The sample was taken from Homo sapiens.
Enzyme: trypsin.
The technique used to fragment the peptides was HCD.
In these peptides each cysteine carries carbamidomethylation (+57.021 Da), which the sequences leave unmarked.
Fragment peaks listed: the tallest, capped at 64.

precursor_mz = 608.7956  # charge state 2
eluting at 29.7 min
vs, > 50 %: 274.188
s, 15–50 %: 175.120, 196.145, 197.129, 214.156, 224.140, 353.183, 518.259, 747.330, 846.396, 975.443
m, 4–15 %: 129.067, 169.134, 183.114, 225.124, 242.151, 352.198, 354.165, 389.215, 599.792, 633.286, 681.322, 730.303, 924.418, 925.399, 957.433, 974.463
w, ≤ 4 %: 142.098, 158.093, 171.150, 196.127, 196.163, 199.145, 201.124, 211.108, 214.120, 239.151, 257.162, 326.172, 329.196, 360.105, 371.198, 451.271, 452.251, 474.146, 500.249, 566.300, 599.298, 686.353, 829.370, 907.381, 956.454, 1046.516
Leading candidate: QIQ[+0.9840]VNDEDVR - fairly confident, 95%
Modified residues: deamidation on Q3; Elemental formula: C49H81N15O21; Calculated monoisotopic mass: 1215.5731 Da; Protein: Ras-related protein Rab-23 (RAB23, Q9ULC3); Species: Homo sapiens; Neutral mass: 1215.577 Da
Peak labels: 158.093: y1-NH3, 175.120: y1, 214.120: internal VN, 214.156: a2, 224.140: b2-H2O, 225.124: b2-NH3, 242.151: b2, 257.162: y2-NH3, 274.188: y2, 353.183: b3-H2O, 354.165: b3-NH3, 360.105: internal DED, 371.198: b3, 389.215: y3, 452.251: b4-H2O, 474.146: internal NDED, 500.249: y4-H2O, 518.259: y4, 566.300: b5-H2O, 599.792: p-H2O²⁺, 633.286: y5, 681.322: b6-H2O, 730.303: y6-NH3, 747.330: y6, 829.370: y7-NH3, 846.396: y7, 925.399: b8-H2O, 957.433: y8-H2O, 975.443: y8